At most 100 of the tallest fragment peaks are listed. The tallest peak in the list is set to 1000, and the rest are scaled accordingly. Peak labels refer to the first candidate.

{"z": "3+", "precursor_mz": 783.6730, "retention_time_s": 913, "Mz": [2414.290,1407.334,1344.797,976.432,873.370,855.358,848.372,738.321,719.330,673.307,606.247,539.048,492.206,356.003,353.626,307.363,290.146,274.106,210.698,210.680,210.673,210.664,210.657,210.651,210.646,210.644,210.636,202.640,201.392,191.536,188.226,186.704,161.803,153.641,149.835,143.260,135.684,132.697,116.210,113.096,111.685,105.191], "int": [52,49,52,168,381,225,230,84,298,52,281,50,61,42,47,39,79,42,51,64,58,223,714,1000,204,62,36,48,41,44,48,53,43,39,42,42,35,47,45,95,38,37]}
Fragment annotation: {"y(2) +DR": 290.146, "y(4) +SD": 492.206, "y(5) +N": 606.247, "y(6) +I": 719.330, "y(7) +E": 848.372, "y(8) +Q": 976.432, "y(13)(2+)": 738.321, "b(7)": 873.370, "b(7)-H2O": 855.358}
Rank 1: EQSRQDEPSNSNQEINSDDR selected as M+1 [0.90]
Formula: C89H142N32O43
Calculated mass: 2346.9909 Da
Explained intensity: 34%
Backbone bonds with an ion: 7 of 19
From protein: Zinc finger protein 106 (ZNF106, Q9H2Y7)
Species: Homo sapiens
Neutral mass: 2347.997 Da (M+1 peak)
Residues the ladder does not order: E1-E7, P8-N12, S17-D18, D19-R20

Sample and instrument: Organism: Homo sapiens. Experimental condition: strain: U2OS; material: cells; extract: SUMO-modified peptides enriched; method: Q Exactive HF, fractionated; fraction: fraction 0. Proteins were proteolysed with trypsin. The data were collected using HCD fragmentation.